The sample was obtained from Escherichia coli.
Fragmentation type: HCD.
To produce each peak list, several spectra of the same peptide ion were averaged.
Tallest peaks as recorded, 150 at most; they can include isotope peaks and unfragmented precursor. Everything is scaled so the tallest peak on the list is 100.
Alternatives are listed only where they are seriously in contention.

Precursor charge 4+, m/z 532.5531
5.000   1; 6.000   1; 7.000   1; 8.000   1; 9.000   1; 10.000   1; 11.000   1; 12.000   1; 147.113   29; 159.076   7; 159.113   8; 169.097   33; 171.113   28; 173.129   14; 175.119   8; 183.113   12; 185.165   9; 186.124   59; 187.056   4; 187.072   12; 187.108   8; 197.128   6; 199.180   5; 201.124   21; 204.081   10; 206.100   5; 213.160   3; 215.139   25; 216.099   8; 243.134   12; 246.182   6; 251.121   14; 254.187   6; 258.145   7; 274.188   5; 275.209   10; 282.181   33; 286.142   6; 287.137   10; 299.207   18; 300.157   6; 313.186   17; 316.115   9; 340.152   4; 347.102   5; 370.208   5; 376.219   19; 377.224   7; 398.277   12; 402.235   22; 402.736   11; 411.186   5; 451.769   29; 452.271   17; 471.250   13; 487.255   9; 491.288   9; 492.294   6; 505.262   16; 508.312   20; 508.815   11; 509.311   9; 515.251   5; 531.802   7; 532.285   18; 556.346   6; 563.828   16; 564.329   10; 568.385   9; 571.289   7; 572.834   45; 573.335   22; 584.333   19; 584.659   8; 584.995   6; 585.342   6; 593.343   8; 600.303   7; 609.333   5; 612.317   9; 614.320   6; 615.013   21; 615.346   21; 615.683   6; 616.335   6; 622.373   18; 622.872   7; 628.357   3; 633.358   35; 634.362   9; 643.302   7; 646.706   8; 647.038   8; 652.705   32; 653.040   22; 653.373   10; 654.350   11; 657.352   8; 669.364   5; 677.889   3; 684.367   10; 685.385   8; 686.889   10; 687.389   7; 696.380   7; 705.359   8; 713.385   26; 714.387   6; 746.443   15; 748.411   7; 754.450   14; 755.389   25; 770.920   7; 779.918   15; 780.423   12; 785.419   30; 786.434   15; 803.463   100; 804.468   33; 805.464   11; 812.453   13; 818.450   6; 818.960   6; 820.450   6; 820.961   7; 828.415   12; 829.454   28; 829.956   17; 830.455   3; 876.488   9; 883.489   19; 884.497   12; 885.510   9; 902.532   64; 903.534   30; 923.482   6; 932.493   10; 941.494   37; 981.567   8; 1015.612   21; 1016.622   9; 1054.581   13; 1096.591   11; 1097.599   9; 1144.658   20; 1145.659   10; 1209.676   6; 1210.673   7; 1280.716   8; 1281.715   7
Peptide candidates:
1. GIIK(cm)VGEEVEIVGIKETQK - 99%
Mods: carboxymethylation on K4 | Intensity explained: 51% | Stretches of unproven order: G1-I2, I3-K4, G6-E7, T17-Q18
Identified fragments: 803.463 is y7; 902.532 is y8; 572.834 is y10(2+); 633.358 is y5; 804.468 is y7 isotope; 903.534 is y8 isotope; 451.769 is y8(2+); 147.113 is y1; 171.113 is b2; 829.454 is y15(2+); 215.139 is internal EI-CO; 573.335 is y10(2+) isotope; 402.235 is y7(2+); 1015.612 is y9; 508.312 is y9(2+); 1144.658 is y10; 376.219 is y3; 622.373 is y11(2+); 299.207 is internal GIK; 452.271 is y8(2+) isotope; 829.956 is y15(2+) isotope; 563.828 is y10-H2O(2+); 505.262 is y4; 779.918 is y14(2+); 786.434 is y7-NH3; 746.443 is y6; 471.250 is internal EVEI; 243.134 is internal EI; 187.072 is internal GE; 398.277 is internal VGIK; 780.423 is y14(2+) isotope; 402.736 is y7(2+) isotope; 508.815 is y9(2+) isotope; 805.464 is y7 2nd isotope; 1145.659 is y10 isotope; 564.329 is y10-H2O(2+) isotope; 686.889 is y12(2+); 509.311 is y9(2+) 2nd isotope; 634.362 is y5 isotope; 876.488 is b16(2+); 185.165 is internal IV-CO; 1016.622 is y9 isotope; 316.115 is internal GEE; 487.255 is y4-H2O; 584.659 is b16(3+); 770.920 is y14-H2O(2+); 159.076 is internal GE-CO; 687.389 is y12(2+) isotope; 377.224 is y3 isotope; 820.961 is y15-H2O(2+) isotope; 258.145 is y2-NH3; 622.872 is y11(2+) isotope; 616.335 is y5-NH3; 584.995 is b16(3+) isotope; 820.450 is y15-H2O(2+); 286.142 is internal VGE; 677.889 is y12-H2O(2+); 830.455 is y15(2+) 2nd isotope; 213.160 is internal IV